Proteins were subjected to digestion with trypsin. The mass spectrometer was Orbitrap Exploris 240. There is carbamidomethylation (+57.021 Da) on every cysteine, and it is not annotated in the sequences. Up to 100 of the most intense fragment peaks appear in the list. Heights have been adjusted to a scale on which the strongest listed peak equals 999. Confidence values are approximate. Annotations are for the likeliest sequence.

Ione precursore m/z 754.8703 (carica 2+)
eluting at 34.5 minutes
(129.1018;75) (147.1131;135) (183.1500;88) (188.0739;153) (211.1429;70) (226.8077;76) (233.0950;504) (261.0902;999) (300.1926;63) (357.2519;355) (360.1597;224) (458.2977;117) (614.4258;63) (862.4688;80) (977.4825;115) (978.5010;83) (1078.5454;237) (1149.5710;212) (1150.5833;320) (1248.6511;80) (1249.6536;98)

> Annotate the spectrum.
147.11: y1, 357.25: y3, 458.30: y4, 862.47: y7, 1078.55: y9, 1149.57: y10, 1248.65: y11, 261.09: b2, 360.16: b3, 129.10: y1-H2O, 233.10: a2, 183.15: internal-PI-CO, 211.14: internal-PI, 1249.65: y11 isotope

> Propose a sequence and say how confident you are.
{"MEVATDEQFTPIK": "very high, 99%"}

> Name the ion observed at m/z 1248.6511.
Ion: y11. m/z: 1248.6511. Corresponds to the last 11 residues (VATDEQFTPIK), charge 1+.

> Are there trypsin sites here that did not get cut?
Missed sites: 0.

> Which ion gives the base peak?
The ion b2 accounts for m/z 261.0902: the first 2 residues (ME), charge 1+.

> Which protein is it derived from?
inorganic diphosphatase (OLEA9_A056942, A0A8S0Q9Q3), residues 110 to 122.